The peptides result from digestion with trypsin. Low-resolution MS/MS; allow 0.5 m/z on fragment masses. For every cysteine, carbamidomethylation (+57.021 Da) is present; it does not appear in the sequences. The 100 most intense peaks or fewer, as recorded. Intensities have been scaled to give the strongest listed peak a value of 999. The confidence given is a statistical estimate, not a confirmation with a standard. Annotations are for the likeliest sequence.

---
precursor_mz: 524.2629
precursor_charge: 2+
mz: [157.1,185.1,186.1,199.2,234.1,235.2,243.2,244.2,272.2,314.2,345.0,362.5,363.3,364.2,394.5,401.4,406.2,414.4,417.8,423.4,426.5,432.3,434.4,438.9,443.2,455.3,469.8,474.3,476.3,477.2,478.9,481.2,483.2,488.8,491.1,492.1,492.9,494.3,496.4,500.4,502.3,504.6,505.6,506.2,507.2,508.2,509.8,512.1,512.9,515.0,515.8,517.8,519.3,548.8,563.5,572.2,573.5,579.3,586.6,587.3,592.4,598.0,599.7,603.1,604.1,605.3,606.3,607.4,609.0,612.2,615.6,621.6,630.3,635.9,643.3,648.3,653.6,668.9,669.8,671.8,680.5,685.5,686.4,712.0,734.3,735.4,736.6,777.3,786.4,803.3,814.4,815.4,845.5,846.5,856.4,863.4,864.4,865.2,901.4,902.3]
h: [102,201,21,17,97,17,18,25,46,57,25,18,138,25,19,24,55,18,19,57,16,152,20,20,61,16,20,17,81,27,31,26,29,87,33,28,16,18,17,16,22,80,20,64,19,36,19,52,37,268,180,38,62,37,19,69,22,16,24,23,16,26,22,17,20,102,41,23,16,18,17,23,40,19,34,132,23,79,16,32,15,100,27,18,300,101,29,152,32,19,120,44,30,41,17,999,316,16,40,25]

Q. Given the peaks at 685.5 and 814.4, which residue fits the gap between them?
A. gap=128.9; residue=glutamate (E); residue mass=129.0

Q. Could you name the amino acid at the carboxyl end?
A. Lysine, symbol K.

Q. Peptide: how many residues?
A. 9 residues in total.

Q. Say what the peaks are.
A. 863.4 y7 | 864.4 y7 isotope | 734.3 y6 | 515.0 p-H2O++ | 185.1 b2 | 432.3 y7++ | 363.3 y3 | 814.4 b7 | 605.3 y5 | 157.1 a2 | 735.4 y6 isotope | 685.5 b6 | 234.1 y2 | 488.8 y8++ | 476.3 y4 | 572.2 b5 | 443.2 b4 | 314.2 b3 | 815.4 b7 isotope | 846.5 y7-NH3 | 606.3 y5 isotope | 901.4 b8 | 845.5 y7-H2O | 686.4 b6 isotope | 477.2 y4 isotope | 364.2 y3 isotope | 902.3 b8 isotope

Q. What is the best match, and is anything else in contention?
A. ALEEEIESK
Probability: 99%

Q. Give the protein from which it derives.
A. Ras GTPase-activating-like protein IQGAP1 (A0A8W8HRH0), residues 1020 to 1028 (other genes whose proteins hold it: 2).

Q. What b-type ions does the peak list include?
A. b2, b3, b4, b5, b6, b7 and b8.